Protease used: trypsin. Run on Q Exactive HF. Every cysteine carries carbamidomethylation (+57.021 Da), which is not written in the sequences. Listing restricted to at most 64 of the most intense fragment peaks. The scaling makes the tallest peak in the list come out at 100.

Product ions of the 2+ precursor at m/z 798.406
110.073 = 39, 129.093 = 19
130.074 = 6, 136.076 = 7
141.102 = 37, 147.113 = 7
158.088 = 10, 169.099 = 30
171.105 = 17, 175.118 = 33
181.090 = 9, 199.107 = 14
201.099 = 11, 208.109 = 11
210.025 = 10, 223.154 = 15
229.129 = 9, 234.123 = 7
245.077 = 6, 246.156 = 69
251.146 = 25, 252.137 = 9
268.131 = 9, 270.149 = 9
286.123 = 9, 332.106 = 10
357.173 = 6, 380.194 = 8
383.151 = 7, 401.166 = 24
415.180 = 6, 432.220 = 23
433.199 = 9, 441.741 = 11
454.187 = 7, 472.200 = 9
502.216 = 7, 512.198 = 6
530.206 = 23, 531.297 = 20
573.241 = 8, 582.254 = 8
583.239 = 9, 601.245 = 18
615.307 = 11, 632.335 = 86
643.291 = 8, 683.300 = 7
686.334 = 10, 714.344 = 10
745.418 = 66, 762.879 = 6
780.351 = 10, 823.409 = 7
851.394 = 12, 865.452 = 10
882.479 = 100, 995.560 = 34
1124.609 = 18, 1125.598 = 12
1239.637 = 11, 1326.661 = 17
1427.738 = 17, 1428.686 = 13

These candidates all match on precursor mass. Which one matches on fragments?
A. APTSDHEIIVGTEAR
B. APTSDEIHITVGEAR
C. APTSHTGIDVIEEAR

B, that is, APTSDEIHITVGEAR. How many b and y ions match? 14 for A, 21 for B and 9 for C.

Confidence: 0.99
Annotated peaks: immonium H (110.073), a2+ (141.102), b2+ (169.099), y1+ (175.118), int. PT (199.107), y2-NH3+ (229.129), int. DE (245.077), y2+ (246.156), b3-H2O+ (252.137), b3+ (270.149), int. SDE (332.106), b4+ (357.173), int. EIH (380.194), int. PTSD (401.166), y4+ (432.220), y8++ (441.741), b5-H2O+ (454.187), b5+ (472.200), int. PTSDE (530.206), y5+ (531.297), b6-H2O+ (583.239), b6+ (601.245), y6-NH3+ (615.307), y6+ (632.335), int. PTSDEI (643.291), a7+ (686.334), b7+ (714.344), y7+ (745.418), y14++ (762.879), b8+ (851.394), y8-NH3+ (865.452), y8+ (882.479), y9+ (995.560), y10+ (1124.609), y11+ (1239.637), y12+ (1326.661), y13+ (1427.738)